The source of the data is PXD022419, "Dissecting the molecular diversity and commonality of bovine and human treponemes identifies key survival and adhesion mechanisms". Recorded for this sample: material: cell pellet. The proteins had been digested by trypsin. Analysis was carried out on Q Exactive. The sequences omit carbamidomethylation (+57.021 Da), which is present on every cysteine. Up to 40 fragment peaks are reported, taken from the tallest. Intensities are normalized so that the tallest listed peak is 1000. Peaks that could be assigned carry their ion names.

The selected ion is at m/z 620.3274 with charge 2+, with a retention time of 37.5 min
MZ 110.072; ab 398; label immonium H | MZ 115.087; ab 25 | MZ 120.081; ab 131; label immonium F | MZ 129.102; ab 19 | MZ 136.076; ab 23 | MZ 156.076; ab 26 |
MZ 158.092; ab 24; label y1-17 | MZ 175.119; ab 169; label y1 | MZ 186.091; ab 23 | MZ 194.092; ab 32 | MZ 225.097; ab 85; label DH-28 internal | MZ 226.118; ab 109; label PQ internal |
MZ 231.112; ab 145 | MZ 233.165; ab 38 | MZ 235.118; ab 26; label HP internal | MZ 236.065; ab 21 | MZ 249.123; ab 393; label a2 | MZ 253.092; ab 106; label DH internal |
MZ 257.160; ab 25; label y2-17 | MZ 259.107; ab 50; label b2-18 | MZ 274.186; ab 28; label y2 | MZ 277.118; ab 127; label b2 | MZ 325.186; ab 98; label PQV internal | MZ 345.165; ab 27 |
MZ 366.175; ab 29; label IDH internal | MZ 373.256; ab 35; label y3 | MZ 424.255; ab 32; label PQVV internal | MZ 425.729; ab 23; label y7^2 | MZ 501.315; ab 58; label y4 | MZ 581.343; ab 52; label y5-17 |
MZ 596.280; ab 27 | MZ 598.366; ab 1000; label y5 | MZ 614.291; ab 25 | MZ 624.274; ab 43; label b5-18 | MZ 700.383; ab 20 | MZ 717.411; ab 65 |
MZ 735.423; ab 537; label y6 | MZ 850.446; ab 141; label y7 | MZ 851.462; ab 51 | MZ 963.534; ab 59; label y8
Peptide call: EFIDHPQVVR
Match probability: 99%
Next best: none
Mods: none | Molecular formula: C56H86N16O16 | Mass error: -0.4 ppm | Backbone bonds with an ion: 8 of 9 | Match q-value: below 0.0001 | Protein: Fructose-bisphosphate aldolase class 1 (fda, A0AA87NQC8) | Order not fixed by the main ion series: E1-F2